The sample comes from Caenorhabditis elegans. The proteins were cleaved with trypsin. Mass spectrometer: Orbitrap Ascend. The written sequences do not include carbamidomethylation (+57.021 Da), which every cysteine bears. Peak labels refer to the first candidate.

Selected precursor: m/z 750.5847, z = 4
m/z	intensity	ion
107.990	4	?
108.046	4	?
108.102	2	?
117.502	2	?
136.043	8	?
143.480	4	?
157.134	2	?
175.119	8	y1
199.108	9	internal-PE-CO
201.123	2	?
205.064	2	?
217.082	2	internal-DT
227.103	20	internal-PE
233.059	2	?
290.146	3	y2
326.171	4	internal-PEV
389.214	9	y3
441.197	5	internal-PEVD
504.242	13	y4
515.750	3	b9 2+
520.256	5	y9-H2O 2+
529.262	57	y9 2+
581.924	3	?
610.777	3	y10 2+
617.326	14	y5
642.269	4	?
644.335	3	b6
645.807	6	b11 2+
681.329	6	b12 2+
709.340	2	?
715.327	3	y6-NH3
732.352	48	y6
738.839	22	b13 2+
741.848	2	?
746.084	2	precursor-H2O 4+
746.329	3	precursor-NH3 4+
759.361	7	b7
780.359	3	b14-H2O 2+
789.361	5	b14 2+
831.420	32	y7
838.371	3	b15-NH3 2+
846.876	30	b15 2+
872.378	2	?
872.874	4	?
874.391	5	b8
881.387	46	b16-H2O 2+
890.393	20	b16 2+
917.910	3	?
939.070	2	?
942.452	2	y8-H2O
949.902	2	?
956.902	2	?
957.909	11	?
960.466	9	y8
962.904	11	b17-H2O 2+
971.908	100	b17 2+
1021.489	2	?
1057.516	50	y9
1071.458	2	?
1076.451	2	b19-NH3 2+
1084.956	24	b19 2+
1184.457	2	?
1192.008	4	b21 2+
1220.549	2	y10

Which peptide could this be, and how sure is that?
RALTSDDDRPYADTDSM(diox)PEVDLDVDR
Confidence in the match: probable, 90%

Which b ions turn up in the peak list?
b6, b7, b8, b9, b11, b12, b13, b14, b15, b16, b17, b19 and b21.